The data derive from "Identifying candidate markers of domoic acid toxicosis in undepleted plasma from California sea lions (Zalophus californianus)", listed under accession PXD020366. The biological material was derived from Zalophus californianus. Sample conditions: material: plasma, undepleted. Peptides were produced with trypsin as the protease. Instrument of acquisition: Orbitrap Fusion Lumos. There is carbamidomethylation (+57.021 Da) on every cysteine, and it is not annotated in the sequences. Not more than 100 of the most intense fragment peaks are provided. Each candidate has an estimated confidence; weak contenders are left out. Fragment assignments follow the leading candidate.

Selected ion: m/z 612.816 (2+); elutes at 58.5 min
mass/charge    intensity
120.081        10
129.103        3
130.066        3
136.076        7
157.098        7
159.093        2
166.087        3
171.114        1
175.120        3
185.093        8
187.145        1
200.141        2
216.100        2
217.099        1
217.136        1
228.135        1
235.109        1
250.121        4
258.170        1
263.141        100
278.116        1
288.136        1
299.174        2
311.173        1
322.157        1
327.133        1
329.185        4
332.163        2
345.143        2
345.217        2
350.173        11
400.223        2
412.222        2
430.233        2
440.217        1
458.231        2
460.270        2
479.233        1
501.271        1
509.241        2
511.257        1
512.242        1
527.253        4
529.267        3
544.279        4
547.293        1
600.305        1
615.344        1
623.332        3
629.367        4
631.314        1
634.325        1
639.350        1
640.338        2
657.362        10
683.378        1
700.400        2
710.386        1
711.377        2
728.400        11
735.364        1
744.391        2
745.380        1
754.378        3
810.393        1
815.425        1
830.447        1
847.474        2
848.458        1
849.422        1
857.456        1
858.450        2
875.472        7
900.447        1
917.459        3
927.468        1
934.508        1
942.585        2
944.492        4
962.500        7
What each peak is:
  120.081 imm F
  157.098 SP-28 internal
  166.087 y1
  185.093 SP internal
  200.141 b2
  216.100 TN internal
  217.099 FS-18 internal
  228.135 NI internal
  235.109 FS internal
  263.141 y2
  299.174 NIA internal
  311.173 b3-18
  327.133 ETN-18 internal
  329.185 b3
  332.163 y3-18
  345.143 ETN internal
  350.173 y3
  400.223 TNIA internal
  412.222 b4-18
  430.233 b4
  458.231 ETNI internal
  479.233 y4-18
  527.253 b5-17
  544.279 b5
  629.367 a6
  639.350 b6-18
  640.338 b6-17
  657.362 b6
  700.400 a7
  710.386 b7-18
  711.377 b7-17
  728.400 b7
  847.474 a8
  857.456 b8-18
  875.472 b8
  934.508 a9
  944.492 b9-18
  962.500 b9
ID: KAETNIAFSPF
Estimated probability: 99%
Modified residues: none; Formula: C57H85N13O17; Theoretical neutral mass: 1223.6186 Da; Share of listed intensity explained: 75%; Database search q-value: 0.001; Protein: Plasma protease C1 inhibitor (SERPING1, A0A6J2BVP3); Organism: Zalophus californianus; Measured neutral mass: 1223.617 Da; Cleavage: one end was not made by the enzyme; Order not fixed by the main ion series: K1-A2